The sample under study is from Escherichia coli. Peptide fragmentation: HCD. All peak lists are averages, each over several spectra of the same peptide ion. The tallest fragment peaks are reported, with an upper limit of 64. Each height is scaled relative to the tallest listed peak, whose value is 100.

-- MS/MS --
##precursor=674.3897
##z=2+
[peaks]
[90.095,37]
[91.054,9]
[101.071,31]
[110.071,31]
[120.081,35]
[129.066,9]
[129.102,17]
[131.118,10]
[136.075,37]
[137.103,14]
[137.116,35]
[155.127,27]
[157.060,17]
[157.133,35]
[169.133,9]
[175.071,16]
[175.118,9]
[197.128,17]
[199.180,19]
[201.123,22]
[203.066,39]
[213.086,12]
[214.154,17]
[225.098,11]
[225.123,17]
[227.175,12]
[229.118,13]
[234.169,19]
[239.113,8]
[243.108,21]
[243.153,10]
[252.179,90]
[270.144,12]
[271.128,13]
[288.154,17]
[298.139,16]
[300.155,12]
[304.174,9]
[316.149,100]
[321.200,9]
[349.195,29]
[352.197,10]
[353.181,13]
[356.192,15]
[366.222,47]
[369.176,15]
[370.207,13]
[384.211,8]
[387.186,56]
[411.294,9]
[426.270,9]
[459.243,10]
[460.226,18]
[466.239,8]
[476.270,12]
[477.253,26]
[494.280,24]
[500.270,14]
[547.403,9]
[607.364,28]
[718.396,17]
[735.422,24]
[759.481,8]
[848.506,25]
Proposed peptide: SDIALIQIQNPK[+8.0142], confident, 99%
Modifications: a heavy SILAC label on K12; Formula: C53[13C]6H102N14[15N]2O19; Backbone bonds with an ion: 10 of 11; Protein: Periplasmic serine endoprotease DegP (degP, P0C0V0); Order not fixed by the main ion series: S1-D2
Ion assignments: Q immonium 101.071, y1-H2O 137.116, y1 155.127, a2 175.071, LI-CO internal 199.180, DI-CO internal 201.123, b2 203.066, LI internal 227.175, DI internal 229.118, y2-H2O 234.169, QN internal 243.108, y2 252.179, a3 288.154, b3-H2O 298.139, DIA internal 300.155, b3 316.149, y3-NH3 349.195, IQN internal 356.192, y3 366.222, b4-H2O 369.176, QIQ internal 370.207, b4 387.186, IALI internal 411.294, ALIQ internal 426.270, y4-H2O 476.270, y4-NH3 477.253, y4 494.280, b5 500.270, y5 607.364, y6-NH3 718.396, y6 735.422, y7 848.506